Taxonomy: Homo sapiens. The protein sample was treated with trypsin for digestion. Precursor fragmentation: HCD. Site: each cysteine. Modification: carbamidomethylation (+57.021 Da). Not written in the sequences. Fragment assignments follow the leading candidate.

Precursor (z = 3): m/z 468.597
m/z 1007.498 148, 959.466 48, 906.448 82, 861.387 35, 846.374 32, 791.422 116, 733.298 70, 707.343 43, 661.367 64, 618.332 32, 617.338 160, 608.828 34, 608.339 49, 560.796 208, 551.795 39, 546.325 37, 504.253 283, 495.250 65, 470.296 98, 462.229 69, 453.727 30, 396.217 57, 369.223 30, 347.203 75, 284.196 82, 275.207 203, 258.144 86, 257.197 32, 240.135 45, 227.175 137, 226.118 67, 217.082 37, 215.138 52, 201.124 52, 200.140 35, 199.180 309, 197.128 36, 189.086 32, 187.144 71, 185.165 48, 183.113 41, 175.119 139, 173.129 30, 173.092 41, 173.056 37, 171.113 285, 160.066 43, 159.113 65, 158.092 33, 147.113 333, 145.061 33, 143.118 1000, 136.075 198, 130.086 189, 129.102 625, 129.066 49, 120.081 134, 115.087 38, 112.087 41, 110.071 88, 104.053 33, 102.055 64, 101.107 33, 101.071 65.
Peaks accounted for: y1+ +K at 147.113, y2+ +K at 275.207, y7+ at 791.422, y7++ at 396.217, y8+ +D at 906.448, y8++ at 453.727, y9+ +T at 1007.498, y9++ at 504.253, y10++ +L at 560.796, y11++ +L at 617.338, b2+ +GI at 171.113, b3+ +L at 284.196, y1-H2O+ at 129.102, y1-NH3+ at 130.086, y2-H2O+ at 257.197, y9-H2O++ at 495.250, y10-H2O++ at 551.795, y11-NH3++ at 608.828, a2+ at 143.118, int(GS) at 145.061, int(DG) at 173.056, int(LT-CO) at 187.144, int(TD-CO) at 189.086, int(LT-H2O) at 197.128, int(IL-CO) at 199.180, int(LT) at 215.138, int(TD) at 217.082, int(IL) at 227.175, int(EK-H2O) at 240.135, int(EK) at 258.144, imm K at 101.107, imm E at 102.055
Match: GILLTDGSEKDKK
ID confidence: 99%
Alternative assignments: n/a
Elemental formula: C60H106N16O22; Calculated monoisotopic mass: 1402.7668 Da; Intensity explained: 72%; Cleavages seen: 7 of 12